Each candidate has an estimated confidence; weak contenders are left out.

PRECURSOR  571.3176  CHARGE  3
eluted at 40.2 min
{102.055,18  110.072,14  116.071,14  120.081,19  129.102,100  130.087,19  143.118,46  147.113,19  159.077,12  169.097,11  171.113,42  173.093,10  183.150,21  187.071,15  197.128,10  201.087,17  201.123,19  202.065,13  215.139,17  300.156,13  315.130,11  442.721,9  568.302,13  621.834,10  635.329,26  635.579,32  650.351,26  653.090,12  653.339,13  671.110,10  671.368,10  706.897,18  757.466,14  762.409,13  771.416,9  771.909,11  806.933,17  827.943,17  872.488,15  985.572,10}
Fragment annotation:
102.055 → imm E
129.102 → y1-18
130.087 → y1-17
143.118 → a2
147.113 → y1
171.113 → b2
300.156 → b3
315.130 → internal GEQ
621.834 → y10^2
650.351 → y11^2
706.897 → y12^2
757.466 → y6
762.409 → y13-18^2
771.416 → y13^2
806.933 → y14^2
872.488 → y7
985.572 → y8
What it could be:
1. VAELGEQIDNLQRVK, probability 0.99
Mass error: +2.6 ppm | Cleavages seen: 9 of 14 | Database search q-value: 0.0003 | Order taken from the database: E6-Q7, N10-V14

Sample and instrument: organism=Siniperca chuatsi. Recorded for this sample: material: fermented fish (Chouguiyu); treatment: spontaneous fermentation; time: 8 days fermentation; extract: peptide extract (0.01 M HCl, ethanol deproteinised). The peptides were measured without protease digestion. The spectra come from Q Exactive HF, and fragmentation was by HCD.